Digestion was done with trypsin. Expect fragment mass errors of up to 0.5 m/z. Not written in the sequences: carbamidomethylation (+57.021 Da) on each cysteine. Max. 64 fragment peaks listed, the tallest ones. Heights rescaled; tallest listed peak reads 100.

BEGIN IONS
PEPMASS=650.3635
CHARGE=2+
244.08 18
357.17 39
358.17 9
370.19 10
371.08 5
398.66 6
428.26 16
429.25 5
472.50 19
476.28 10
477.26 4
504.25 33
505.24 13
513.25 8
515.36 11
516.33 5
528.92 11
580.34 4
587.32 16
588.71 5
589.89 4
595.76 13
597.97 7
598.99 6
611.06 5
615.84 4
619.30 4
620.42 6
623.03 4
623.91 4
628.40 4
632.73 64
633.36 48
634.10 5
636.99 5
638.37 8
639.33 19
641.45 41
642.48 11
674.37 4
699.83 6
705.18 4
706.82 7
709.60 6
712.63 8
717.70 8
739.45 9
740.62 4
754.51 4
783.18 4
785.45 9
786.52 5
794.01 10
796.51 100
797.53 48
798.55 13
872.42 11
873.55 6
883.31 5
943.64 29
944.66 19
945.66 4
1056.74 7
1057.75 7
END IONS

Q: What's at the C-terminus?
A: R (arginine).

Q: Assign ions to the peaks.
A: 796.51 [y8], 797.53 [y8 isotope], 641.45 [precursor-H2O++], 357.17 [b3], 504.25 [b4], 943.64 [y9], 944.66 [y9 isotope], 472.50 [y9++], 244.08 [b2], 428.26 [y4], 505.24 [b4 isotope], 872.42 [b8], 528.92 [y10++], 515.36 [y5], 476.28 [a4], 785.45 [b7], 358.17 [b3 isotope], 1056.74 [y10], 873.55 [b8 isotope], 786.52 [b7 isotope], 429.25 [y4 isotope], 628.40 [y6]

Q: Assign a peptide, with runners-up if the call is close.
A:
#1 GWLFPALSGPVR, probability 0.99

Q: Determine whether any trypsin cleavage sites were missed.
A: Zero missed sites.

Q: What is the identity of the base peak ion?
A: m/z 796.51 is assigned as y8, that is, the last 8 residues (PALSGPVR), charge 1+.

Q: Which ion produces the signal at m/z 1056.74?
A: The ion observed at m/z 1056.74 is y10. It represents the last 10 residues (LFPALSGPVR), charge 1+.

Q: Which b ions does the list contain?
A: b2, b3, b4, b7 and b8.